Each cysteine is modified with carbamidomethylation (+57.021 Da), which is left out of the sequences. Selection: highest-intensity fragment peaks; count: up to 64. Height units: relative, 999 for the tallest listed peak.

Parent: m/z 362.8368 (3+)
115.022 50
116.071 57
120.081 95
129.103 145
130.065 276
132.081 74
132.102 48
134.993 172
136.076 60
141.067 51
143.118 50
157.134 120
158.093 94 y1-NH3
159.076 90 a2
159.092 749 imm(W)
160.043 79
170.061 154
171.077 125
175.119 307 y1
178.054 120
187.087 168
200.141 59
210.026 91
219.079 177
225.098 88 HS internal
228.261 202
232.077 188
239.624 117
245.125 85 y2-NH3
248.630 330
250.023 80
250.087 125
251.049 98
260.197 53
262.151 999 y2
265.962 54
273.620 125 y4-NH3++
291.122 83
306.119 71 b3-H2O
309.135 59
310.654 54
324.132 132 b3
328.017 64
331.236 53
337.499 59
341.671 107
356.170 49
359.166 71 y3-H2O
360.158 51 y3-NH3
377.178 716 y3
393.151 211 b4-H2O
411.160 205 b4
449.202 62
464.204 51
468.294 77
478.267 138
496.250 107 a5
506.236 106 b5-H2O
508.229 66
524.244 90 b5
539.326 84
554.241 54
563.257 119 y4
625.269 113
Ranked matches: {"GEHSLWDSR": "99%"}
Mods: none
Formula: C46H67N15O16
Monoisotopic mass: 1085.4890 Da
Error: -0.4 ppm
Bonds covered: 6 of 8
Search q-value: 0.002
Order not fixed by the main ion series: G1-H3

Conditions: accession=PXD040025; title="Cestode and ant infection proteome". Derived from Temnothorax nylanderi. The sample was digested using trypsin. Mass spectrometer Q Exactive HF, fragmentation HCD.